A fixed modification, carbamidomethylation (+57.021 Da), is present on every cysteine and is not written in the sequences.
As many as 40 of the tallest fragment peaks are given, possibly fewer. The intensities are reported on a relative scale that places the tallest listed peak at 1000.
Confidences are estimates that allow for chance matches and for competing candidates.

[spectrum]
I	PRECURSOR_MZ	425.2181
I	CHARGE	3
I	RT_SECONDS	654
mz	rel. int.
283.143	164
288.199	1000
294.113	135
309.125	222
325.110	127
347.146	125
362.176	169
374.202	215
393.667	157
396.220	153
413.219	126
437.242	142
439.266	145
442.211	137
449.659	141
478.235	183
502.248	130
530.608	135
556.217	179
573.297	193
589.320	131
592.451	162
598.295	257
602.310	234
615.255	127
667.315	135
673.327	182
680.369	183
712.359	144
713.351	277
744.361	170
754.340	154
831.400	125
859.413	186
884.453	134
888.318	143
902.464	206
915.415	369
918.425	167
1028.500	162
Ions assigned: y2 = 288.199, y10(2+) = 573.297, y5 = 589.320, b6 = 598.295, b7-H2O = 667.315, b8-H2O = 754.340, y8-H2O = 884.453, y8 = 902.464
Suggested sequence: AGSRPESSVDLR
Assignment confidence: highly likely
Chemical formula: C51H88N18O20
Theoretical neutral mass: 1272.6422 Da
Error: -7.6 ppm
Share of listed intensity explained: 29%
Cleavages seen: 5 of 11
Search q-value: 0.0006
From protein: ArhGAP9 (Arhgap9, Q1HDU4)
Taxon: Mus musculus
Precursor neutral mass: 1272.632 Da
Order taken from the database: A1-G2, S3-R4, P5-E6, S8-D10, L11-R12

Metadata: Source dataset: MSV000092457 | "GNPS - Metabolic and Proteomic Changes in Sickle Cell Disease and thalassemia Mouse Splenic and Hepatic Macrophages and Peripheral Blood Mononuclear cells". Taxon: Mus musculus. The peptides result from digestion with trypsin. The mass spectrometer was timsTOF Pro 2.